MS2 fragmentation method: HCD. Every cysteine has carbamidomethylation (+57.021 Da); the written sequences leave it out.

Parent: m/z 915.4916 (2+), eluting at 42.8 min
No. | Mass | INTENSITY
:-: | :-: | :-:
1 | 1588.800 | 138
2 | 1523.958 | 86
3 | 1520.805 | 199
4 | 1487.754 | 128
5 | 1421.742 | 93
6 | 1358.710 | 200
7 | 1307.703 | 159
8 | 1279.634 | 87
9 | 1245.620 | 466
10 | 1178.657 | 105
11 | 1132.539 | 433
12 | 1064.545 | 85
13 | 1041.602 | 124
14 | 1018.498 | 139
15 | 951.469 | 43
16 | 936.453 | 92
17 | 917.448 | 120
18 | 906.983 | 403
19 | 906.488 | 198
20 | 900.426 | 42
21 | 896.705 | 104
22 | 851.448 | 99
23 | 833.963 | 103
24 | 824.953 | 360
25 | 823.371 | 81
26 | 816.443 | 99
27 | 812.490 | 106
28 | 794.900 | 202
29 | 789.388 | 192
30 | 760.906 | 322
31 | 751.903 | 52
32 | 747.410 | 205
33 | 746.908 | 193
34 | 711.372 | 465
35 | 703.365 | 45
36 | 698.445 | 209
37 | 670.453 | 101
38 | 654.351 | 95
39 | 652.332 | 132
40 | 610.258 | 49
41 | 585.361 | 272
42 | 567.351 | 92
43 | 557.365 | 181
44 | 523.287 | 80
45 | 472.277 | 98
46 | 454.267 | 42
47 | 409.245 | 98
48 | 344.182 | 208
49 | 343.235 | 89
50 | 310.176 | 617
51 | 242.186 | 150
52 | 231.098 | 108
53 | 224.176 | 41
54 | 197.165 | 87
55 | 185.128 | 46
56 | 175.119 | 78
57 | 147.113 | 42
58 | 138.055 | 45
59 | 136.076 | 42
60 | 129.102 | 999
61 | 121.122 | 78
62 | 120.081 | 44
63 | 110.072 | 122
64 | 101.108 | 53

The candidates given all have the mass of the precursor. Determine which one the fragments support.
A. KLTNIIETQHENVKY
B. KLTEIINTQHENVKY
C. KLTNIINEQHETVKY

Answer: B, KLTEIINTQHENVKY. Count the b and y ions that match: 23 for A, 29 for B and 13 for C.

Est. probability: 99%
Identified fragments:
101.108  a1
110.072  Imm-H
136.076  Imm-Y
224.176  b2-H2O
231.098  int TE
242.186  b2
310.176  y2
343.235  b3
344.182  int LTE
409.245  y3
454.267  b4-H2O
472.277  b4
523.287  y4
557.365  a5
567.351  b5-H2O
585.361  b5
652.332  y5
654.351  b11++
670.453  a6
698.445  b6
711.372  b12++
751.903  b13-H2O++
760.906  b13++
789.388  y6
794.900  y13++
812.490  b7
816.443  b14-NH3++
824.953  b14++
851.448  y14++
900.426  y7-NH3
906.488  parent-H2O++
906.983  parent-NH3++
917.448  y7
1018.498  y8
1041.602  b9
1132.539  y9
1178.657  b10
1245.620  y10
1307.703  b11
1358.710  y11
1421.742  b12
1487.754  y12
1520.805  b13
1588.800  y13